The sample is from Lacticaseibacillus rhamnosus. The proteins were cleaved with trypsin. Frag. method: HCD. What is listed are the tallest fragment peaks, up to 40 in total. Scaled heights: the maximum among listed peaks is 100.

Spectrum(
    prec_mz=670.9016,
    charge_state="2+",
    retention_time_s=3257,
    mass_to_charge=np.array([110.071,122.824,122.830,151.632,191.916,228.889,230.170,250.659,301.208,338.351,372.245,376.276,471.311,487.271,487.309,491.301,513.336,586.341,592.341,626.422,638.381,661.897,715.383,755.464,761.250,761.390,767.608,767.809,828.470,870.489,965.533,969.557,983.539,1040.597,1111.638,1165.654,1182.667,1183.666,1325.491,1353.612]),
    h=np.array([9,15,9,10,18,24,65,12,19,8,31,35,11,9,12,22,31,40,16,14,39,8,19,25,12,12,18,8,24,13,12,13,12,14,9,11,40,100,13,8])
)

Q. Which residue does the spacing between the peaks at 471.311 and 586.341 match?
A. The residue matching the gap of 115.030 is aspartate (D), residue mass 115.027.

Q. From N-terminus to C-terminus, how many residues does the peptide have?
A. A total of 8 residues.

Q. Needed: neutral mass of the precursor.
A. It comes to 1339.789 Da, via (m/z − 1.00728) × 2.

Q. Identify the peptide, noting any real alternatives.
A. (tmt)-AAVDELHK(tmt)
Match confidence: near certain, 99%

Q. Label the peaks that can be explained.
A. 110.071 -> H immonium | 230.170 -> intact tag | 301.208 -> b1 | 372.245 -> b2 | 376.276 -> y1 | 471.311 -> b3 | 513.336 -> y2 | 586.341 -> b4 | 626.422 -> y3 | 661.897 -> precursor-H2O 2+ | 715.383 -> b5 | 755.464 -> y4 | 828.470 -> b6 | 870.489 -> y5 | 965.533 -> b7 | 969.557 -> y6 | 1040.597 -> y7

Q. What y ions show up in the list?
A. y1, y2, y3, y4, y5, y6 and y7.

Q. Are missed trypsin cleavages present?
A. The peptide contains none.

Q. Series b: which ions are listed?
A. b1, b2, b3, b4, b5, b6 and b7.

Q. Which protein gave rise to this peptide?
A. Chaperonin GroEL (groL, A0AAP8J127), residues 125 to 132 (other genes whose proteins hold it: 1).